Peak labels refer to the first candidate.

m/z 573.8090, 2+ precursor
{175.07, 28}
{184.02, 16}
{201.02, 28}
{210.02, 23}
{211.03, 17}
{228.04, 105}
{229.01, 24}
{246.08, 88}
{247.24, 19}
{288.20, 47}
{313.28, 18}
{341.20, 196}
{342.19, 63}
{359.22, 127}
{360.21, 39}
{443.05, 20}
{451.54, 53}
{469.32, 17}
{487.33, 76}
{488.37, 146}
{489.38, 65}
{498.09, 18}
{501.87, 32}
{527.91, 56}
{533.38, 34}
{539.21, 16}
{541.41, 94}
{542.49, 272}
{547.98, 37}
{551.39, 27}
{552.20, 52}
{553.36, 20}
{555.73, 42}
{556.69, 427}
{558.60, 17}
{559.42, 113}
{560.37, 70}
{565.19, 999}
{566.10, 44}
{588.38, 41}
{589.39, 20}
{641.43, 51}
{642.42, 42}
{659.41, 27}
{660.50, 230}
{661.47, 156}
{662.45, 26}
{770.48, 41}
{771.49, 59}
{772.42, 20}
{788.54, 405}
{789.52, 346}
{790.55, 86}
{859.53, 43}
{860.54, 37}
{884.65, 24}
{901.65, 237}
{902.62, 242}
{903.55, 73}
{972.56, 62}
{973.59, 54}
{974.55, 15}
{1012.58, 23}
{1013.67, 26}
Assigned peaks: y1 +R (175.07); y2 +L (288.20); y4 +EA (488.37); y5 +A (559.42); y6 +T (660.50); y7 +Q (788.54); y8 +I (901.65); y8++ (451.54); y9++ +T (501.87); b2 +(+57.02)-ST (246.08); b4 +IQ (487.33); b5 +T (588.38); b6 +A (659.41); b8 +EA (859.53); b9 +L (972.56); y5-H2O (541.41); y8-NH3 (884.65); b2-H2O (228.04); b3-H2O (341.20); b4-H2O (469.32); b6-H2O (641.43); b3 or y3 (359.22); precursor-H2O++ (565.19); y4 iso1 (489.38); b5 iso1 (589.39)
Peptide: (+57.02)-STIQTAEALR
Conf.: 0.85
Calculated monoisotopic mass: 1145.6041 Da
Bonds covered: 8 of 9
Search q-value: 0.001
Taxon: Mus musculus
Measured neutral mass: 1145.603 Da
Residues the ladder does not order: E7-A8

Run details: The origin of the sample is Mus musculus. Sample conditions: strain: Neuro2A; material: cells; extract: anti-FLAG immunoprecipitate, SDS-PAGE separated. Peptides were generated by digestion with trypsin. Tandem mass spectra were obtained on LTQ Orbitrap. Expect fragment mass errors of up to 0.5 m/z.